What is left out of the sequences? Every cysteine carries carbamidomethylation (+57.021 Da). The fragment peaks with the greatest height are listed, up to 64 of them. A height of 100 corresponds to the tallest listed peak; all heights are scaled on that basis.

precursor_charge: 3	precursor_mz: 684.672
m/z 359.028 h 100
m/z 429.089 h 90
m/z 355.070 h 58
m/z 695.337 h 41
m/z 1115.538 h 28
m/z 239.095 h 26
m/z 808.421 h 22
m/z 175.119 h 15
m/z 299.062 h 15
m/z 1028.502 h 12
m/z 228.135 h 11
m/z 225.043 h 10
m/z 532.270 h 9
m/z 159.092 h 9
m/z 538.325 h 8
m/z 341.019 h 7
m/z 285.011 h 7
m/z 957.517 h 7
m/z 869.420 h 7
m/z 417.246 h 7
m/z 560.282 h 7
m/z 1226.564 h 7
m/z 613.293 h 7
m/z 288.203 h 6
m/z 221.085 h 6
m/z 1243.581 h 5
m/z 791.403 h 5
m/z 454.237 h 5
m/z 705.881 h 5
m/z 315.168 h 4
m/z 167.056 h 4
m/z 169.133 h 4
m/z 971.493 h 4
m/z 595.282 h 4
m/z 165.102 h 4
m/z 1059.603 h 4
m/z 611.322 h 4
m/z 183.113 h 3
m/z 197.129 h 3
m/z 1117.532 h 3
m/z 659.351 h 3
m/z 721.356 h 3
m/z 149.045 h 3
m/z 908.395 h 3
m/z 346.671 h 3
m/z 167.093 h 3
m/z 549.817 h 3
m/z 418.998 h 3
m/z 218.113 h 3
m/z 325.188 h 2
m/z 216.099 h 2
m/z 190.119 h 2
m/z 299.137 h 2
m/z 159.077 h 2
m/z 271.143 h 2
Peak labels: y1 +R = 175.119, y2 +I = 288.203, y3 +E = 417.246, y4 +D = 532.270, y5 +Y = 695.337, y6 +I = 808.421, y7 +Y = 971.493, y8 +G = 1028.502, y9 +S = 1115.538, y10 +Q = 1243.581, y16++ = 869.420, b2 +IN = 228.135, b3 +S = 315.168, b7 = 613.293, b7-H2O = 595.282, b9-H2O = 791.403, b13-H2O = 1226.564, int(NSP) = 299.137, int(PVQ) = 325.188
Best candidate: INSPGGSPVQSGYIYDEIR
Conf.: near certain, 99%
Elemental formula: C90H138N24O31; Theoretical neutral mass: 2050.9960 Da; Intensity explained: 32%; Cleavages seen: 13 of 18; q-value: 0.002; Observed mass: 2050.994 Da

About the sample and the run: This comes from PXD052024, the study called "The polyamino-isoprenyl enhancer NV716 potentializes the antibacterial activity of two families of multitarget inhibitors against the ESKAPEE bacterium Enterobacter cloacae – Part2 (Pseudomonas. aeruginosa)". Origin (species): Pseudomonas aeruginosa BWHPSA046. Sample conditions: strain: PAO1; material: total cell lysate; extract: streptavidin enrichment of desthiobiotin-clicked proteins. Protein cleavage by trypsin. The spectra were recorded on Q Exactive Plus. Processing: isotope clusters collapsed and converted to charge 1; other peaks left as measured.